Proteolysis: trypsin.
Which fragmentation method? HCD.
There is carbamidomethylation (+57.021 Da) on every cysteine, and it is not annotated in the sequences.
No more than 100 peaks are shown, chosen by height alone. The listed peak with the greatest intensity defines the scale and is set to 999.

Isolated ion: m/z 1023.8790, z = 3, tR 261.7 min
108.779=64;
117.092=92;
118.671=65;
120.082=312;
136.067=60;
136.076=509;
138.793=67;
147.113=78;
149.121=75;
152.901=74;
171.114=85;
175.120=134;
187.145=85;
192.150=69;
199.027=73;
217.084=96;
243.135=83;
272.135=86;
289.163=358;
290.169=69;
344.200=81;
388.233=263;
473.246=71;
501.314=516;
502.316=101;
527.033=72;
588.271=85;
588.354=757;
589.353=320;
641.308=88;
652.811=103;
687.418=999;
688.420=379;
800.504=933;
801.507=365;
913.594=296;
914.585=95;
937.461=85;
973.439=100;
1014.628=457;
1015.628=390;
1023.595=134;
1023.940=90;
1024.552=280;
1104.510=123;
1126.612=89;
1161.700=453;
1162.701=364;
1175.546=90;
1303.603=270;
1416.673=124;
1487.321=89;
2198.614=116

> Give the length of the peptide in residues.
It has 28 residues.

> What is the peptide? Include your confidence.
LSALECLEGMAAGLYSELFTLLVSLVNR (secure)

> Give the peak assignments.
{"175.120": "y(1)", "289.163": "y(2)", "388.233": "y(3)", "501.314": "y(4)", "588.354": "y(5)", "687.418": "y(6)", "800.504": "y(7)", "913.594": "y(8)", "1014.628": "y(9)", "1161.700": "y(10)", "1104.510": "b(10)", "1175.546": "b(11)", "1303.603": "b(13)", "1416.673": "b(14)", "272.135": "y(2)-17", "171.114": "int GL", "217.084": "int SE", "243.135": "int LE", "120.082": "imm(F)", "136.076": "imm(Y)", "290.169": "y(2) 13C", "502.316": "y(4) 13C", "589.353": "y(5) 13C", "688.420": "y(6) 13C", "801.507": "y(7) 13C", "1015.628": "y(9) 13C", "1162.701": "y(10) 13C"}

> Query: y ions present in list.
y1, y2, y3, y4, y5, y6, y7, y8, y9 and y10.

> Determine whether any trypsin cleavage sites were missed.
None present.